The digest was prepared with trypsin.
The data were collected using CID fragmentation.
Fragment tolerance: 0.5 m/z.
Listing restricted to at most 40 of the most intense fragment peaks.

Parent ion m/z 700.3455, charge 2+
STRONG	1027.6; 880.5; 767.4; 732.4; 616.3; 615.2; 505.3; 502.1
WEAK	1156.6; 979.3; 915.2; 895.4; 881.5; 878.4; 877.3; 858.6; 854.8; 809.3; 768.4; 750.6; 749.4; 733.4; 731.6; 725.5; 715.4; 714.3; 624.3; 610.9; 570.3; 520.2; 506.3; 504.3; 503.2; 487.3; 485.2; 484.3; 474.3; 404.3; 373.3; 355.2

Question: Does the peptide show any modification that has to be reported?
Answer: Nope.

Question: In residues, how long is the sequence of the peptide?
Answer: Length: 11 residues.

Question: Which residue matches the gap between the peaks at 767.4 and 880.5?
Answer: The spacing comes out at 113.1. That corresponds to leucine or isoleucine (L/I), residue mass 113.1.

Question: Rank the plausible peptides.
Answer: ENEFLVYTQTR (0.99)

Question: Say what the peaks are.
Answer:
ion	m/z
y6	767.4
b4-H2O	502.1
y4	505.3
b5-H2O	615.2
y7	880.5
b6	732.4
y8	1027.6
y6 isotope	768.4
b6-H2O	714.3
b3-H2O	355.2
y3	404.3
b7-NH3	878.4
y7 isotope	881.5
b7	895.4
y4 isotope	506.3
y4-H2O	487.3
b6 isotope	733.4
b3	373.3
y9	1156.6
b4	520.2
b7-H2O	877.3
y6-NH3	750.6
y6-H2O	749.4

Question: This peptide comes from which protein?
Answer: Uncharacterized protein (B9G79_10865, A0A1Z3N9C4, Bdellovibrio bacteriovorus), residues 316 to 326.